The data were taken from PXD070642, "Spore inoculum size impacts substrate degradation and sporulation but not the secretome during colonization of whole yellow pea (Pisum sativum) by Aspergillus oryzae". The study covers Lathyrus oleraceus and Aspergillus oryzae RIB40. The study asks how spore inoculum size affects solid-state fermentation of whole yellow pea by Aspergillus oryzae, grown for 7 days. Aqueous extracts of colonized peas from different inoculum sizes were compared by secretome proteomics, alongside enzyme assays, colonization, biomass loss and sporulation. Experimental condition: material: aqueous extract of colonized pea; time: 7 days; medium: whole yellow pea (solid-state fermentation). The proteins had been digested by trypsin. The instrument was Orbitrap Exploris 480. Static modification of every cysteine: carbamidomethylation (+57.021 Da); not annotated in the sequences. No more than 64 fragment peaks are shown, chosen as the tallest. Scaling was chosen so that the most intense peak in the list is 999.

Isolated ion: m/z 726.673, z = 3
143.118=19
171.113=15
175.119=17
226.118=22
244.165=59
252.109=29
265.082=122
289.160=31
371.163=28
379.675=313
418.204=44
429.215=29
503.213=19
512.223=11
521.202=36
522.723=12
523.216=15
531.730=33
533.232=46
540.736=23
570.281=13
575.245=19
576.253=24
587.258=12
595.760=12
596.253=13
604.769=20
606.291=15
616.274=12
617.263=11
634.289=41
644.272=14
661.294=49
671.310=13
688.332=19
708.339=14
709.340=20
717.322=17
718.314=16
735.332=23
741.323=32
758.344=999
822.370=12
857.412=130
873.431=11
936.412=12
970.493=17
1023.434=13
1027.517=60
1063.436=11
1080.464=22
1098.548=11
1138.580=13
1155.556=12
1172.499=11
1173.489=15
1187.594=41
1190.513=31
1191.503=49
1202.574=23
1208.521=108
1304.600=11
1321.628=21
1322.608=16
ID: ASTNM(ox)ITSNSGAGLVPQDENR
Certainty: 0.99
Next best: -
Modified residues: oxidation on M5
Calculated monoisotopic mass: 2177.0019 Da
Intensity explained: 78%
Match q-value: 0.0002
Taxon: Aspergillus oryzae
Annotated peaks: 143.12 -> internal-GL-CO | 171.11 -> internal-GL | 175.12 -> y1 | 226.12 -> internal-PQ | 289.16 -> y2 | 371.16 -> y6-NH3++ | 379.68 -> y6++ | 418.20 -> y3 | 429.22 -> y7++ | 521.20 -> b5 | 533.23 -> y4 | 606.29 -> a6 | 616.27 -> b6-H2O | 617.26 -> b6-NH3 | 634.29 -> b6 | 644.27 -> y5-NH3 | 661.29 -> y5 | 717.32 -> b7-H2O | 718.31 -> b7-NH3 | 735.33 -> b7 | 741.32 -> y6-NH3 | 758.34 -> y6 | 822.37 -> b8 | 857.41 -> y7 | 936.41 -> b9 | 970.49 -> y8 | 1023.43 -> b10 | 1027.52 -> y9 | 1063.44 -> b11-NH3 | 1080.46 -> b11 | 1098.55 -> y10 | 1190.51 -> b13-H2O | 1191.50 -> b13-NH3 | 1208.52 -> b13 | 1304.60 -> b14-NH3